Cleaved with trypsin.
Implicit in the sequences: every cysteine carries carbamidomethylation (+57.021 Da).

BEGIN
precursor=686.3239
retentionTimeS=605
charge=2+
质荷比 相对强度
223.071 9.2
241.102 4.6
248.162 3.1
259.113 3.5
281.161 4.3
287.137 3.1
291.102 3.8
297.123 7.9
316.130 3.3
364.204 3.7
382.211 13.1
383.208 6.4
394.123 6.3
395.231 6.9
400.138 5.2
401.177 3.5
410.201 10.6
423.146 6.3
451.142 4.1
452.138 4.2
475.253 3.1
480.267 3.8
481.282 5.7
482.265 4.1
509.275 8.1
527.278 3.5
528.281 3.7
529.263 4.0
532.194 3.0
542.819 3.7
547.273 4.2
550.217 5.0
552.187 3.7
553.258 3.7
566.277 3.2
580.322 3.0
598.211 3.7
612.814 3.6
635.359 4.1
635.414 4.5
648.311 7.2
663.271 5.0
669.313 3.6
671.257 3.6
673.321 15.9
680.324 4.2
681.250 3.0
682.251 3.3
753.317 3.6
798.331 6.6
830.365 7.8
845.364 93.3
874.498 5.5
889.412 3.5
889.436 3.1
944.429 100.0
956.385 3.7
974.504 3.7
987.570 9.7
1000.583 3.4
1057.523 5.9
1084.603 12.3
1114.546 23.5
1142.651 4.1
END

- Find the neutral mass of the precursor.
  First m/z − 1.00728, then × 2: 1370.633 Da.

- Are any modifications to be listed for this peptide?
  No reportable modification.

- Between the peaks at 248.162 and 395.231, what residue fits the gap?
  Taking the difference yields 147.069, in agreement with phenylalanine (F), residue mass 147.068.

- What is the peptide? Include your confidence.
  EQGIVGDYDFTK, 99%

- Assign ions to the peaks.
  {"248.162": "y2 +TK", "395.231": "y3 +F", "673.321": "y5 +YD", "845.364": "y7 +GD", "944.429": "y8 +V", "1057.523": "y9 +I", "529.263": "y9^2", "1114.546": "y10 +G", "527.278": "b5", "297.123": "b3-18", "410.201": "b4-18", "509.275": "b5-18", "287.137": "a3", "394.123": "internal-DYD"}

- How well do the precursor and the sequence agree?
  The expected m/z is 686.3250, making the error -1.6 ppm.